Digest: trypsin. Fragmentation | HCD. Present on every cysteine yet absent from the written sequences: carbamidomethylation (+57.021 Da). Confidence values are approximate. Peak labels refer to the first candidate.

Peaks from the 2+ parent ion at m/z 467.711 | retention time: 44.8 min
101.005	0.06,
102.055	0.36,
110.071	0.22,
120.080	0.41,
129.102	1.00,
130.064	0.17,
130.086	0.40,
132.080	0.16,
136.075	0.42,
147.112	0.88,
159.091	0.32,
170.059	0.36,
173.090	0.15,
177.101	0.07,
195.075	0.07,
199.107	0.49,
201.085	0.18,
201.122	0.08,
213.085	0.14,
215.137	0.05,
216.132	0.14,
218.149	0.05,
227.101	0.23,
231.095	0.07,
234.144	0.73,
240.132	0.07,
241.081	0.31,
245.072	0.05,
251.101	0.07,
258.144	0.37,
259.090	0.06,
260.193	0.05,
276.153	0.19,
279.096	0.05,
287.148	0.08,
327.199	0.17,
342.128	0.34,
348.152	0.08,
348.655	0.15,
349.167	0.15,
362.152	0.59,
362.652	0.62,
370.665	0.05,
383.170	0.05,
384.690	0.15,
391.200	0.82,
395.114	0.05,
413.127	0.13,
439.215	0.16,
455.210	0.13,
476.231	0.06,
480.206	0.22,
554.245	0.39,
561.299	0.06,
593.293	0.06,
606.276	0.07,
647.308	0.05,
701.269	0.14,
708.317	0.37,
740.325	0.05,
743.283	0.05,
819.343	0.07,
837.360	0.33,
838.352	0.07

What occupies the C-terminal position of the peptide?
K, that is, lysine.

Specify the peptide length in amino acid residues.
8 residues long.

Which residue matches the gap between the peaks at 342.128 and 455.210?
The residue matching the gap of 113.082 is leucine or isoleucine (L/I), residue mass 113.084.

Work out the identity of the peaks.
102.06  imm. E
129.10  y1-H2O
130.09  y1-NH3
147.11  y1
199.11  a2
216.13  y2-H2O
227.10  b2
234.14  y2
342.13  b3
349.17  y3
455.21  b4
480.21  y4
593.29  y5
701.27  b6
708.32  y6
819.34  y7-H2O
837.36  y7

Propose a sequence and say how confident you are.
PEDLMDSK
Assignment confidence: 98%